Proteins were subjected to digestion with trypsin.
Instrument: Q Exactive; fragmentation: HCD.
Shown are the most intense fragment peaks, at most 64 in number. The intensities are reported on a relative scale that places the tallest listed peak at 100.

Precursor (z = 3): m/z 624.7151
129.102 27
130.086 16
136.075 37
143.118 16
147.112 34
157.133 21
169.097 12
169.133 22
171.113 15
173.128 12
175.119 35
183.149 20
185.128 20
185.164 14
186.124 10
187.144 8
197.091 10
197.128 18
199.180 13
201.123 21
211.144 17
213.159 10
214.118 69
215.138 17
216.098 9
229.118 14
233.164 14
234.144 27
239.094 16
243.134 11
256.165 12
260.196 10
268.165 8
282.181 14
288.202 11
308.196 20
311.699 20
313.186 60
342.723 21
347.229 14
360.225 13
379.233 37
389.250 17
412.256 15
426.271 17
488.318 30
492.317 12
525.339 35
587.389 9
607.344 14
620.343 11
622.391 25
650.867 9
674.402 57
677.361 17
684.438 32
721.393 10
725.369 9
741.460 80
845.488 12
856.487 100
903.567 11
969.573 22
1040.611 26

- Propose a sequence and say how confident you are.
  VNVVLPPIALN(+0.98)GPVVTIR (99%)

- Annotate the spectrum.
  175.12 y1, 288.20 y2, 389.25 y3, 488.32 y4, 587.39 y5, 684.44 y6, 342.72 y6(2+), 741.46 y7, 856.49 y8, 969.57 y9, 1040.61 y10, 674.40 y13(2+), 214.12 b2, 313.19 b3, 412.26 b4, 525.34 b5, 622.39 b6, 903.57 b9, 197.09 b2-NH3, 186.12 a2, 157.13 int IA-CO, 169.13 int PV-CO, 173.13 int VT-CO, 183.15 int LP-CO, 185.13 int IA, 185.16 int VL-CO, 187.14 int TI-CO, 197.13 int PV, 201.12 int VT, 211.14 int LP, 213.16 int VL, 215.14 int TI, 229.12 int LN(+0.98), 282.18 int PIA, 308.20 int LPP, 379.23 int PPIA, 426.27 int NVVL, 492.32 int PPIAL, 607.34 int PPIALN(+0.98)

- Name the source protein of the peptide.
  Type II secretion system protein E (Cthe_1339, A3DF42, Acetivibrio thermocellus), residues 144 to 161.

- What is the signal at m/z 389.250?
  m/z 389.250 corresponds to y3, i.e. the last 3 residues (TIR), charge 1+.

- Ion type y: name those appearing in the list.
  y1, y2, y3, y4, y5, y6, y7, y8, y9, y10 and y13.